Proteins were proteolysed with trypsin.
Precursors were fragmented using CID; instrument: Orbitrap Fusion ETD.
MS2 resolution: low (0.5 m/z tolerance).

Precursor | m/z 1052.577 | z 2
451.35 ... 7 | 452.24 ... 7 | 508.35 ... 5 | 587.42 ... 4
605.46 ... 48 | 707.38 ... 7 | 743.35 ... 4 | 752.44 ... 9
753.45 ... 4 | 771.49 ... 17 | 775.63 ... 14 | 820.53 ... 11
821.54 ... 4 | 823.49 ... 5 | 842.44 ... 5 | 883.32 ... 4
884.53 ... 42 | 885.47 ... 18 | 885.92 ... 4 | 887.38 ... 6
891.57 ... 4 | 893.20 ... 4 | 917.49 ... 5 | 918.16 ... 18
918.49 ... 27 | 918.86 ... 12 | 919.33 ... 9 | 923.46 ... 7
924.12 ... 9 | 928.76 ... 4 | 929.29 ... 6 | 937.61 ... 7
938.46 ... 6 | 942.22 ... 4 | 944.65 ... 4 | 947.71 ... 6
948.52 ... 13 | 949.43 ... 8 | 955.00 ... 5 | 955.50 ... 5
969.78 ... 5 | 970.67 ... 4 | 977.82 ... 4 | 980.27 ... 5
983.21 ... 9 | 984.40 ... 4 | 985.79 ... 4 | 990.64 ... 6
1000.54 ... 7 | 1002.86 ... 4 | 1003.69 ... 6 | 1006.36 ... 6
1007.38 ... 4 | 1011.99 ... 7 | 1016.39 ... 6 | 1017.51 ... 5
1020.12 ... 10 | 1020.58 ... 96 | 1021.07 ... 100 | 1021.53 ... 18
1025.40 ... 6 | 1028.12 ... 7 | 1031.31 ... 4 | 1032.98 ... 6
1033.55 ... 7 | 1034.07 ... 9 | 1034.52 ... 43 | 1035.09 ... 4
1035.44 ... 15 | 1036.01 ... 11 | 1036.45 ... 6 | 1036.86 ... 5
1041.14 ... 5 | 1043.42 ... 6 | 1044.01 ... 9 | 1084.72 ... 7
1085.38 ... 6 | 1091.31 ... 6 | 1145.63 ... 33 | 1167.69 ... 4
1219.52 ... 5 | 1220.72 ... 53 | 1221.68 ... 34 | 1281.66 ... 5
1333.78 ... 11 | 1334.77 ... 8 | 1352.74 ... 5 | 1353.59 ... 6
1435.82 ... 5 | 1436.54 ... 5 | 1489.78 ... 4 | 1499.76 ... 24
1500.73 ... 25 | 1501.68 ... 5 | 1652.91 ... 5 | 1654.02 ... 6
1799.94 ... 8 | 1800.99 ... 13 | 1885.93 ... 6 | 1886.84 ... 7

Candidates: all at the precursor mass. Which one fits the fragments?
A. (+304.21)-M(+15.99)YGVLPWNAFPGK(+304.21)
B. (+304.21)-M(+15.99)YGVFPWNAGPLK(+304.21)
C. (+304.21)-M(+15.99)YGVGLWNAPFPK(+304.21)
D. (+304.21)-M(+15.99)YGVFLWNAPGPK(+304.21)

(+304.21)-M(+15.99)YGVLPWNAFPGK(+304.21), labeled A. The number of matched b and y ions is 18 for A, 8 for B, 8 for C and 12 for D.

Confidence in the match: 98%
Identified fragments: 451.35 y1+ | 508.35 y2+ | 605.46 y3+ | 752.44 y4+ | 823.49 y5+ | 937.61 y6+ | 1220.72 y8+ | 1333.78 y9+ | 1652.91 y12+ | 452.24 b1+ | 771.49 b4+ | 884.53 b5+ | 1167.69 b7+ | 1281.66 b8+ | 1352.74 b9+ | 1499.76 b10+ | 1654.02 b12+ | 743.35 a4+ | 885.47 b5+ isotope | 1221.68 y8+ isotope | 1500.73 b10+ isotope